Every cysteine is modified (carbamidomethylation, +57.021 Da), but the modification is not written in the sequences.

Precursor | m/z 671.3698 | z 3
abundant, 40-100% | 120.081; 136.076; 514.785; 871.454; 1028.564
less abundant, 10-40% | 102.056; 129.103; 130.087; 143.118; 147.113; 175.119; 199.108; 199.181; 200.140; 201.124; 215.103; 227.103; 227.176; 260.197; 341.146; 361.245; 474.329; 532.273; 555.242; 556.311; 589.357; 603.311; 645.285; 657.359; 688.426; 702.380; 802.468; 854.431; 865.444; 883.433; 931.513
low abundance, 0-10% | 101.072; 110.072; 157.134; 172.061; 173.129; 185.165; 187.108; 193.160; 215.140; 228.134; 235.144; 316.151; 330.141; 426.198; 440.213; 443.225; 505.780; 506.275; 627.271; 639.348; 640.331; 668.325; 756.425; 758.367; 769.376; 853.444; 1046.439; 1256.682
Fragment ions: 147.11 = y1 +K; 260.20 = y2 +L; 361.25 = y3 +T; 474.33 = y4 +I; 589.36 = y5 +D; 688.43 = y6 +V; 802.47 = y7 +N; 931.51 = y8 +E; 1028.56 = y9 +P; 514.79 = y9²⁺; 1256.68 = y11 +DI; 227.18 = b2 +IL; 556.31 = b5 +SNQ; 657.36 = b6 +T; 756.43 = b7 +V; 871.45 = b8 +D; 129.10 = y1-H2O; 130.09 = y1-NH3; 505.78 = y9-H2O²⁺; 506.28 = y9-NH3²⁺; 639.35 = b6-H2O; 640.33 = b6-NH3; 853.44 = b8-H2O; 854.43 = b8-NH3; 199.18 = a2; 173.13 = int LS-CO; 187.11 = int VD-CO; 199.11 = int PE-CO; 201.12 = int LS; 215.10 = int VD; 215.14 = int IT; 227.10 = int PE; 316.15 = int TVD; 330.14 = int SNQ; 341.15 = int PEN; 440.21 = int PENV; 443.23 = int LSNQ; 555.24 = int PENVD; 668.33 = int PENVDI; 101.07 = Q immonium; 102.06 = E immonium
Candidate: ILSNQTVDIPENVDITLK
Confidence: 99%
Not ruled out: none close
Chemical formula: C88H150N22O31
Calculated mass: 2011.0837 Da
Precursor mass error: +1.9 ppm
Explained intensity: 70%
Backbone bonds with an ion: 14 of 17
Neutral mass: 2011.088 Da

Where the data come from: The analysed material came from Homo sapiens. Conditions of this sample: material: saliva; clinical group: healthy; fraction: 7. Fragmented by HCD.